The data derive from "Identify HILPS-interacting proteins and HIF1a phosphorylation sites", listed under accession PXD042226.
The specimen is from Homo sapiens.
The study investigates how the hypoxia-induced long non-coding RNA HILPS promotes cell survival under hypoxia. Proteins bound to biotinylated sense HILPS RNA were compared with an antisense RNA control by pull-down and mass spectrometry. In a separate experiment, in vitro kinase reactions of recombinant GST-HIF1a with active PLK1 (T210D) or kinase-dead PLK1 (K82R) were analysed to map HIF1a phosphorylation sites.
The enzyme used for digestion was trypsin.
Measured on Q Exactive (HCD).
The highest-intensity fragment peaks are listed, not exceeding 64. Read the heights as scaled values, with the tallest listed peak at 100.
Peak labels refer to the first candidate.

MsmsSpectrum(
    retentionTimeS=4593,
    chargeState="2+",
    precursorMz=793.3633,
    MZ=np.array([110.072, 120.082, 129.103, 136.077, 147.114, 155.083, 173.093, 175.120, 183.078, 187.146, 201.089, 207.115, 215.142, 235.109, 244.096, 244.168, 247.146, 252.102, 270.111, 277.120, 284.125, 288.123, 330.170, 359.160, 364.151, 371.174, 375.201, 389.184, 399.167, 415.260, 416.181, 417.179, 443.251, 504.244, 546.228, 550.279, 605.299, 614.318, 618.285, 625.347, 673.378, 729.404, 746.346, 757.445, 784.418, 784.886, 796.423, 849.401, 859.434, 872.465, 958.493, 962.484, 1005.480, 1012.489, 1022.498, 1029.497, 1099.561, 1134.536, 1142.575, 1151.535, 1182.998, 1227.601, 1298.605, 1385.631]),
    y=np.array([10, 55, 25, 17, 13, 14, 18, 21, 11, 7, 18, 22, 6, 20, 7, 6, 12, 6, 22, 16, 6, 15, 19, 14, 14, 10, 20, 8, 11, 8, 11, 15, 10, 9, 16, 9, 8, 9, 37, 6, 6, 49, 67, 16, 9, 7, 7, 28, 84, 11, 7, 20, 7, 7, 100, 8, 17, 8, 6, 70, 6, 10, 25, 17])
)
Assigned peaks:
175.120 y1
375.201 y3
504.244 y4
618.285 y5
746.346 y6
859.434 y7
1022.498 y8
1151.535 y9
1298.605 y10
1385.631 y11
201.089 b2
288.123 b3
1005.480 y8-NH3
183.078 b2-H2O
270.111 b3-H2O
417.179 b4-H2O
546.228 b5-H2O
173.093 a2
207.115 internal SF-CO
235.109 internal SF
244.096 internal NE
277.120 internal FE
364.151 internal SFE
120.082 imm. F
136.077 imm. Y
Matches:
  EASFEYLQNEGE[Methyl]R 0.85
Modifications: methylation on E12; Molecular formula: C68H100N18O26; Calculated monoisotopic mass: 1584.7056 Da; Matched intensity: 62%; Cleavages seen: 10 of 12; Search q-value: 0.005; Neutral mass: 1584.712 Da; Order not shown by the fragments: E1-A2, G11-E12